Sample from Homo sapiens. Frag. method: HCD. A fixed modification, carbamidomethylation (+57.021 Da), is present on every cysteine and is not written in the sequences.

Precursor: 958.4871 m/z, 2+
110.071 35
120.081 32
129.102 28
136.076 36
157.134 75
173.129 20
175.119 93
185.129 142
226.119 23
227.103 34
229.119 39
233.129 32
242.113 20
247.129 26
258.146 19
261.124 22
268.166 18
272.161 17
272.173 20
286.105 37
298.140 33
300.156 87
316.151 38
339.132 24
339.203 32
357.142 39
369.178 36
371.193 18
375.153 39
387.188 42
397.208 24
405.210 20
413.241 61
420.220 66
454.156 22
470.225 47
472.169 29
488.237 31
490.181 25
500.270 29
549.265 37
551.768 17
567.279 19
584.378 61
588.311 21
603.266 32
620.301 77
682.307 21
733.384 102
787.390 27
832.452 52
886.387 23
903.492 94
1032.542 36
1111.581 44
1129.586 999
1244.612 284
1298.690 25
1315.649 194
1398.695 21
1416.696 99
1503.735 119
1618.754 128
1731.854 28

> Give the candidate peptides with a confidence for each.
LAIDSTADPEAVLAEASSR
Chance of being right: 99%

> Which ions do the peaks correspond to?
m/z 157.134: a2
m/z 175.119: y1
m/z 185.129: b2
m/z 227.103: int PE
m/z 229.119: int ID
m/z 298.140: int PEA
m/z 300.156: int AID
m/z 316.151: int IDS
m/z 375.153: int DSTA
m/z 387.188: int AIDS
m/z 397.208: int PEAV
m/z 413.241: b4
m/z 420.220: y4
m/z 500.270: b5
m/z 549.265: y5
m/z 620.301: y6
m/z 733.384: y7
m/z 787.390: b8
m/z 832.452: y8
m/z 903.492: y9
m/z 1032.542: y10
m/z 1111.581: y11-H2O
m/z 1129.586: y11
m/z 1244.612: y12
m/z 1315.649: y13
m/z 1398.695: y14-H2O
m/z 1416.696: y14
m/z 1503.735: y15
m/z 1618.754: y16
m/z 1731.854: y17